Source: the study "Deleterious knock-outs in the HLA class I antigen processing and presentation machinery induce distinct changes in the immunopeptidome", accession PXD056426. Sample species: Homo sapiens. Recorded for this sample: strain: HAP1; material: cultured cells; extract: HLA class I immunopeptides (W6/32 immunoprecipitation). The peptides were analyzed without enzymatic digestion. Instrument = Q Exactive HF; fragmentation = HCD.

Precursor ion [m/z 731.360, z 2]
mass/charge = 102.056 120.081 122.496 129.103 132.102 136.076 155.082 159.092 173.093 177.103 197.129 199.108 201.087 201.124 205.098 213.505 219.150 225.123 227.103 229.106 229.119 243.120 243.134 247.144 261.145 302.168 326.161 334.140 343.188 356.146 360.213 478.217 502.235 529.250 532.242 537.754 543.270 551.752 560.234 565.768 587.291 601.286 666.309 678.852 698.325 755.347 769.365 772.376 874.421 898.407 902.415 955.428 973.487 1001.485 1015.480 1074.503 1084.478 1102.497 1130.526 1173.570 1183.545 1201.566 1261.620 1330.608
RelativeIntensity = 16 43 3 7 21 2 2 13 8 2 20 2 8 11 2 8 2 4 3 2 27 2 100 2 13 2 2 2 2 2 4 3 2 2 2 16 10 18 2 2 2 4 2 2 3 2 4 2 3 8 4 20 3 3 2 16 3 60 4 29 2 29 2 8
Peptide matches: {"AEWRPEEGFVEL": "99%"}
Elemental formula: C67H96N16O21
Theoretical neutral mass: 1460.6936 Da
Matched intensity: 82%
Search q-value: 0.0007
Protein's organism: Homo sapiens
Fragment ions: 102.056 (imm E) | 120.081 (imm F) | 132.102 (y1) | 159.092 (imm W) | 173.093 (a2) | 177.103 (int GF-CO) | 199.108 (int PE-CO) | 201.087 (b2) | 201.124 (int VE-CO) | 205.098 (int GF) | 219.150 (int FV-CO) | 227.103 (int PE) | 229.119 (int VE) | 243.134 (y2-H2O) | 247.144 (int FV) | 261.145 (y2) | 334.140 (int EGF) | 343.188 (int WR) | 356.146 (int PEE) | 360.213 (y3) | 478.217 (b8²⁺) | 543.270 (b4) | 551.752 (b9²⁺) | 560.234 (int PEEGF) | 601.286 (b10²⁺) | 769.365 (b6) | 898.407 (b7) | 955.428 (b8) | 1074.503 (a9) | 1084.478 (b9-H2O) | 1102.497 (b9) | 1173.570 (a10) | 1183.545 (b10-H2O) | 1201.566 (b10) | 1261.620 (y10) | 1330.608 (b11)